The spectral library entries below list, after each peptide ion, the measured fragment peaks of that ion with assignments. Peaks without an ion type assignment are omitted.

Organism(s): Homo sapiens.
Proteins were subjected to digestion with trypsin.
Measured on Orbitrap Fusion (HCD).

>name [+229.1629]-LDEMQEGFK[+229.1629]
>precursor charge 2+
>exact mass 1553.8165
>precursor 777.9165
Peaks
230.170,"100" cleaved tag / 458.281,"59" b2 / 376.275,"52" y1 / 580.366,"39" y3
1212.576,"35" y8 / 975.466,"34" b6 / 1097.550,"33" y7 / 587.323,"32" b3
709.409,"28" y4 / 769.402,"25" p-NH3++ / 968.503,"24" y6 / 846.422,"24" b5
343.254,"22" b1 / 837.465,"18" y5 / 718.364,"18" b4 / 1032.487,"15" b7
315.258,"13" a1 / 523.344,"12" y2 / 559.327,"11" a3
END
Confidence in the match: 99%

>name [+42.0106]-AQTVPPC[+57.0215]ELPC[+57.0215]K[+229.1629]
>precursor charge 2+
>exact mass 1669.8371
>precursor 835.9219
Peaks
325.150,"100" b3-H2O / 1229.622,"100" y8 / 633.359,"72" y3 / 615.315,"71" y8++
242.113,"21" b2 / 424.219,"21" b4-H2O / 343.161,"17" b3 / 1132.568,"16" y7
597.271,"14" internal-PPC[+57.0215]EL / 484.186,"12" internal-PPC[+57.0215]E / 746.444,"11" y4 / 1035.515,"10" y6
376.275,"8" y1 / 230.170,"8" cleaved tag / 566.789,"7" y7++ / 875.487,"6" y5
500.218,"5" internal-PC[+57.0215]EL / 101.071,"4" immonium Q / 387.132,"4" internal-PC[+57.0215]E / 114.055,"4" b1
258.090,"3" internal-PC[+57.0215] / 315.167,"3" a3 / 355.143,"3" internal-PPC[+57.0215] / 536.306,"3" y2
1211.611,"3" y8-H2O / 290.080,"2" internal-C[+57.0215]E / 403.165,"2" internal-C[+57.0215]EL
END
Confidence in the match: 99%

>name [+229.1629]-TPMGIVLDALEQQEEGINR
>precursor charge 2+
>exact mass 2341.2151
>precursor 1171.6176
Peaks
331.218,"100" b1 / 230.170,"66" cleaved tag / 303.223,"47" a1 / 1286.632,"47" y11
1515.741,"34" y13 M+1 / 1056.598,"29" b8 / 1402.663,"25" y12 M+1 / 459.267,"24" y4
828.484,"22" b6 / 1514.740,"20" y13 / 1401.657,"19" y12 / 616.332,"18" b4
1613.812,"18" y14 / 729.414,"17" b5 / 701.420,"17" a5 / 175.118,"15" y1
1784.917,"14" y16 M+1 / 286.121,"13" internal-PMG / 1103.516,"13" y9 M+1 / 942.573,"13" b7 M+1
941.567,"11" b7 / 1102.517,"11" y9 / 1216.598,"10" y10 M+1 / 559.312,"10" b3
1241.721,"10" b10 M+1 / 973.471,"10" y8 / 1215.603,"9" y10 / 1369.750,"9" b11
399.206,"8" internal-PMGI / 588.311,"8" y5 / 272.135,"8" y2-NH3 / 1127.628,"8" b9
1240.718,"7" b10 / 289.162,"7" y2 / 498.275,"7" internal-PMGIV / 1783.915,"7" y16
158.092,"6" y1-NH3
END
Confidence in the match: 99%

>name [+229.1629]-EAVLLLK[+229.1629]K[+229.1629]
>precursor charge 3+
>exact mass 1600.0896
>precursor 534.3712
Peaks
376.275,"100" y1 / 230.170,"66" cleaved tag / 621.949,"38" y7++ / 529.317,"35" b3
755.487,"24" b5 / 642.401,"24" b4 / 359.213,"21" b1 / 613.418,"20" b7++
536.897,"20" y5++ / 430.252,"18" b2 / 586.933,"14" y6++ M+1 / 480.354,"14" y4++
586.431,"13" y6++ / 733.533,"13" y2 / 846.617,"13" y3 / 959.705,"12" y4
END
Confidence in the match: 99%